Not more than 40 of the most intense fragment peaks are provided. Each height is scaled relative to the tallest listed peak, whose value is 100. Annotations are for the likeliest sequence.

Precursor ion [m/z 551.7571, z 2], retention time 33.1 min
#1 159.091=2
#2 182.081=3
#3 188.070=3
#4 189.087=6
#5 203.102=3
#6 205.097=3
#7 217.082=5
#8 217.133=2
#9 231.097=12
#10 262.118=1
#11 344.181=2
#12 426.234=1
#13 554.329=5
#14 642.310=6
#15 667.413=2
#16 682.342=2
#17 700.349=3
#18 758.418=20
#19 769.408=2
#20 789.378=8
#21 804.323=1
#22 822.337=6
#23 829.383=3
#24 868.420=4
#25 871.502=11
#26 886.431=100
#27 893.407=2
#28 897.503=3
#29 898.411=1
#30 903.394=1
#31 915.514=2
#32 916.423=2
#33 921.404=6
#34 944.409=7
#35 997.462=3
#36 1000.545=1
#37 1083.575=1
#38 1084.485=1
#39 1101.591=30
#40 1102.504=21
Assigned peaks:
- y7, 886.431
- prec, 1102.504
- y6, 789.378
- y5, 642.310
- a2, 189.087
- b2, 217.082
- y7-18, 868.420
- y1, 205.097
- y8-18, 997.462
- imm(W), 159.091
- internal-PFSRHG, 682.342
- b8, 898.411
- y2, 262.118
Plausible peptides:
* SEPFSRHGW | 0.99
Error: +0.4 ppm; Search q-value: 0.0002; Protein match: Protein Jumonji (JARID2, Q92833); Location: 882-890; Species: Homo sapiens
Probably co-isolated: TELPKAEKW, charge 2, m/z 551.30; its peaks: b2 231.097, b3 344.181, y6 758.418, b7 769.408, y7 871.502, b8 897.503, y8 1000.545

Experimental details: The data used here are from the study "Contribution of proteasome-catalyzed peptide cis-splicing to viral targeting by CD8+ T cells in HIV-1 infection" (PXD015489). Sample source (organism): Homo sapiens. Cells lysed, HLA-I complexes immunoprecipitated with W6/32, peptides acid-eluted, RP-HPLC fractionated (odd/even pools without beta2-microglobulin), label-free LC-MS/MS on Orbitrap Fusion Lumos with de novo sequencing. Sample conditions: strain: C8166; material: T cell line cells; treatment: HIV-1 IIIB infection; extract: HLA class I-bound peptides (W6/32 immunoprecipitation). Digestion: none; peptides measured without protease treatment. The spectra were recorded on Orbitrap Fusion Lumos.